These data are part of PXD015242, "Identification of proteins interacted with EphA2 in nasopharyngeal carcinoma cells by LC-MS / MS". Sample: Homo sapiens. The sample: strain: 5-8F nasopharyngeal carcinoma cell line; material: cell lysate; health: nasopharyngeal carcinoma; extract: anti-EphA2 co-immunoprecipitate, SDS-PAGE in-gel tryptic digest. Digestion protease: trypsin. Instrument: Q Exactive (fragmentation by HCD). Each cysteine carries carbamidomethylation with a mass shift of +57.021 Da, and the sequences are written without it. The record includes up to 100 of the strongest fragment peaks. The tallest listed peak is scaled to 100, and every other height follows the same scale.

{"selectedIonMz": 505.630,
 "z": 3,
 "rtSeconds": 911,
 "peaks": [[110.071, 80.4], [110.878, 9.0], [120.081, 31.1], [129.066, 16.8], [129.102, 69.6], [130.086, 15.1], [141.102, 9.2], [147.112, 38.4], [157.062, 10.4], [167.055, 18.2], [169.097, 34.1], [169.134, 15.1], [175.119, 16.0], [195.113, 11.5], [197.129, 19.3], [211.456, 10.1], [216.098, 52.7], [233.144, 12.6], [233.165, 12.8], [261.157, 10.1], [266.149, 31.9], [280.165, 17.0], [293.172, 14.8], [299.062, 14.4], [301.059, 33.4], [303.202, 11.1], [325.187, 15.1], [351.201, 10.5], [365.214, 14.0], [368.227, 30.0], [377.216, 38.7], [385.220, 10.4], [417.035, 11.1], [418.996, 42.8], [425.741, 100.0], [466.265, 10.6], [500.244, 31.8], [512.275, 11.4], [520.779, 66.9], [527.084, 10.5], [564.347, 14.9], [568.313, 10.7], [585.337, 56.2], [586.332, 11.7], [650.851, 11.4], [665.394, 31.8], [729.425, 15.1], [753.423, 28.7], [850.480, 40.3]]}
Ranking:
* KAPAPVTPPAPVQNK (99%)
Mods: none; Elemental formula: C69H115N19O19; Theoretical neutral mass: 1513.8617 Da; Intensity explained: 49%; From protein: DNA excision repair protein ERCC-6 (ERCC6, Q03468); Taxon: Homo sapiens
Annotation:
147.112,y1
261.157,y2
195.113,y3^2
585.337,y5
293.172,y5^2
753.423,y7
377.216,y7^2
850.480,y8
425.741,y8^2
368.227,b4
233.144,b5^2
564.347,b6
665.394,b7
129.102,y1-H2O
130.086,y1-NH3
568.313,y5-NH3
280.165,b3-NH3
351.201,b4-NH3
266.149,internal PAP
325.187,internal PVQ
466.265,internal PAPVT